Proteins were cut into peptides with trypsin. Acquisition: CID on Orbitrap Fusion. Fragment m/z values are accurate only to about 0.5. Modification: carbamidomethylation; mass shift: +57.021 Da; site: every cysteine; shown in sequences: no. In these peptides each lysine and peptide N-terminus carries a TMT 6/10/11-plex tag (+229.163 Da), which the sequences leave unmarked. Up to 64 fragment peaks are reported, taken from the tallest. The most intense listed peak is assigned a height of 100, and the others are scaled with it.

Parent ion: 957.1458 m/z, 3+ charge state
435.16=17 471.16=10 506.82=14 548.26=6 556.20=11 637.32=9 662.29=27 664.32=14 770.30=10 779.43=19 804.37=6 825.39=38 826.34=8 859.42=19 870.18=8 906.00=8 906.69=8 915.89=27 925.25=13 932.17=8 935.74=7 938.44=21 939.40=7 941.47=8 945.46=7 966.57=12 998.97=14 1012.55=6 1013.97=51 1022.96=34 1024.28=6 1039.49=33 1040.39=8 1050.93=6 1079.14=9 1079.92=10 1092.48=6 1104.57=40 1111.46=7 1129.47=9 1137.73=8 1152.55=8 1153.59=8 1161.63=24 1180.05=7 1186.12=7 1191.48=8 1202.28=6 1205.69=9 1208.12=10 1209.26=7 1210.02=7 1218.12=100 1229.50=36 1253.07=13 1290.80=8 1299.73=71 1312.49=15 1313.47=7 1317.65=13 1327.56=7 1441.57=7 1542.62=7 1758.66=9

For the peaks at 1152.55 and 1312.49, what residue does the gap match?
A residue mass of 160.03, that of cysteine (C) with carbamidomethylation, matches the observed gap of 159.94.

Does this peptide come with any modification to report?
No, none to report.

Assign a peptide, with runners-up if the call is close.
PWQYHAVTDTECLTLYNIYPR, 0.99

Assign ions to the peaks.
435.16 (y3+); 548.26 (y4+); 662.29 (y5+); 825.39 (y6+); 938.44 (y7+); 1039.49 (y8+); 1152.55 (y9+); 1312.49 (y10+); 1441.57 (y11+); 1542.62 (y12+); 1758.66 (y14+); 804.37 (b4+); 941.47 (b5+); 471.16 (b5++); 1012.55 (b6+); 506.82 (b6++); 1111.46 (b7+); 556.20 (b7++); 1327.56 (b9+); 664.32 (b9++); 779.43 (b11++); 859.42 (b12++); 915.89 (b13++); 966.57 (b14++); 1022.96 (b15++); 1104.57 (b16++); 1161.63 (b17++); 1218.12 (b18++); 1299.73 (b19++); 770.30 (b11-H2O++); 1013.97 (b15-H2O++); 1290.80 (b19-H2O++); 826.34 (y6+ isotope); 939.40 (y7+ isotope); 1040.39 (y8+ isotope); 1313.47 (y10+ isotope)

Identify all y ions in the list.
y3, y4, y5, y6, y7, y8, y9, y10, y11, y12 and y14.

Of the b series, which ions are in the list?
b4, b5, b6, b7, b9, b11, b12, b13, b14, b15, b16, b17, b18 and b19.

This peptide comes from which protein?
Laminin subunit alpha-2 (LAMA2, P24043), residues 165 to 185.